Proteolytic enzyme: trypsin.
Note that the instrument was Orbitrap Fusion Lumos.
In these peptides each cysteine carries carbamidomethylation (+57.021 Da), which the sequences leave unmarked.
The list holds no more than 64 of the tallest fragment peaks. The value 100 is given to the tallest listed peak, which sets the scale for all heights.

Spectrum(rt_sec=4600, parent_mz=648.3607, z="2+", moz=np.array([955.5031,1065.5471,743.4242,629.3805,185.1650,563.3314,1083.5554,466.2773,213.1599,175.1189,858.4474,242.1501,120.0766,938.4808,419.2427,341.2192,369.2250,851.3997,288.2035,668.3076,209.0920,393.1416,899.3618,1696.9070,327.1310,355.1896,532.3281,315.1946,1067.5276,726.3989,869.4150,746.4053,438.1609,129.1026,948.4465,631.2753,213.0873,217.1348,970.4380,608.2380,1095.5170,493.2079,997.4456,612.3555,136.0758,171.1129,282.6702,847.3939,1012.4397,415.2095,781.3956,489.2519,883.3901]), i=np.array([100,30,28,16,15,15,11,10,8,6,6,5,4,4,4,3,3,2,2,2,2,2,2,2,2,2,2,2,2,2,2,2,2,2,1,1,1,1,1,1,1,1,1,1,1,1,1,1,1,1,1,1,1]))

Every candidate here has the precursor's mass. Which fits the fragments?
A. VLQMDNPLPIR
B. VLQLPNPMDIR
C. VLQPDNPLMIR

Answer C: VLQPDNPLMIR. Count of matched b and y ions: 6 for A, 6 for B and 12 for C.

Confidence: high
Labelled peaks:
- 175.1189: y1
- 185.1650: a2
- 213.0873: int. PD
- 213.1599: b2
- 242.1501: int. LQ
- 288.2035: y2
- 315.1946: y5^2
- 327.1310: int. PDN
- 341.2192: b3
- 419.2427: y3
- 532.3281: y4
- 612.3555: y5-NH3
- 629.3805: y5
- 668.3076: int. PDNPLM
- 726.3989: y6-NH3
- 743.4242: y6
- 858.4474: y7
- 938.4808: y8-NH3
- 955.5031: y8
- 1065.5471: y9-H2O
- 1083.5554: y9